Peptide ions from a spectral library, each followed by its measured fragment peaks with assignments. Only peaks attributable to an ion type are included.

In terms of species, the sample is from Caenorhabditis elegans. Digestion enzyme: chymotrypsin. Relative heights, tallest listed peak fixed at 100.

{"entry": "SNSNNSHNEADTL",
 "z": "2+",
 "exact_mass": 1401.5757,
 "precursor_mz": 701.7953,
 "ions": {"233.150": [100, "y2"], "202.082": [97, "b2"], "1170.440": [57, "b11"], "217.082": [56, "int. DT"], "1153.414": [40, "b11-NH3"], "967.351": [38, "b9-NH3"], "984.377": [34, "b9"], "189.087": [31, "int. DT-CO"], "185.056": [30, "b2-NH3"], "330.166": [30, "y3-H2O"], "132.102": [30, "y1"], "1038.387": [29, "b10-NH3"], "1055.414": [26, "b10"], "215.139": [25, "y2-H2O"], "741.292": [22, "b7"], "174.087": [18, "a2"], "837.319": [17, "b8-H2O"], "1152.429": [16, "b11-H2O"], "244.093": [15, "int. NE"], "713.297": [13, "a7"], "339.142": [12, "int. NSH"], "636.244": [12, "b12 2+"], "723.280": [12, "b7-H2O"], "1253.479": [11, "b12-H2O"], "468.184": [11, "int. SHNE"]}}
Confidence: near certain

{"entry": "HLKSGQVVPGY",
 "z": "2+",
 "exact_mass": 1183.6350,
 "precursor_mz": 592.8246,
 "ions": {"336.156": [100, "y3"], "849.494": [36, "b8"], "155.082": [35, "int. PG"], "750.426": [35, "b7"], "722.432": [34, "a7"], "821.500": [24, "a8"], "251.151": [15, "b2"], "831.484": [12, "b8-H2O"], "239.103": [11, "y2"], "223.156": [11, "a2"], "651.357": [10, "b6"], "733.400": [8, "b7-NH3"], "110.071": [7, "immonium H"], "182.081": [7, "y1"], "732.415": [6, "b7-H2O"], "372.188": [6, "int. SGQV"], "127.087": [4, "int. PG-CO"], "273.120": [4, "int. SGQ"], "136.076": [4, "immonium Y"]}}
Confidence: near certain

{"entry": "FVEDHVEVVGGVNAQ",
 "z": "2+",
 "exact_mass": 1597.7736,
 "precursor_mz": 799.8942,
 "ions": {"856.384": [100, "b7"], "955.451": [91, "b8"], "1168.563": [57, "b11"], "147.076": [52, "y1"], "727.341": [52, "b6"], "628.273": [45, "b5"], "1054.520": [42, "b9"], "218.113": [34, "y2"], "600.278": [29, "a5"], "699.345": [23, "a6"], "214.118": [17, "int. VN"], "927.456": [17, "a8"], "481.203": [16, "int. VEDH"], "219.148": [15, "a2"], "315.129": [14, "y3-NH3"], "1267.631": [13, "b12"], "1111.541": [13, "b10"], "201.086": [12, "y2-NH3"], "332.156": [11, "y3"], "828.389": [11, "a7"], "186.087": [10, "int. NA"], "382.135": [8, "int. EDH"], "528.241": [8, "y6-NH3"], "838.372": [8, "b7-H2O"], "937.443": [7, "b8-H2O"], "247.143": [7, "b2"], "1026.525": [6, "a9"], "1381.677": [6, "b13"]}}
Confidence: near certain

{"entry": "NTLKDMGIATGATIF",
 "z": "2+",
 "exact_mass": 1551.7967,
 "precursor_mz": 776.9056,
 "ions": {"187.144": [100, "int. TL-CO"], "760.367": [86, "b7"], "216.098": [81, "b2"], "873.452": [81, "b8"], "212.103": [72, "int. ATG-H2O"], "572.305": [55, "b5"], "944.490": [54, "b9"], "1256.634": [48, "b13-H2O"], "230.114": [45, "int. ATG"], "1084.546": [43, "b11-H2O"], "311.172": [43, "b3-H2O"], "215.139": [41, "int. TL"], "188.103": [39, "a2"], "155.082": [33, "int. AT-H2O"], "197.129": [31, "int. TL-H2O"], "279.170": [30, "y2"], "417.182": [29, "int. DMGI"], "173.092": [26, "int. AT"], "159.076": [25, "int. TG"], "329.182": [25, "b3"], "331.162": [24, "int. TGAT"], "198.088": [24, "b2-H2O"], "703.341": [19, "b6"], "554.296": [19, "b5-H2O"]}}
Confidence: near certain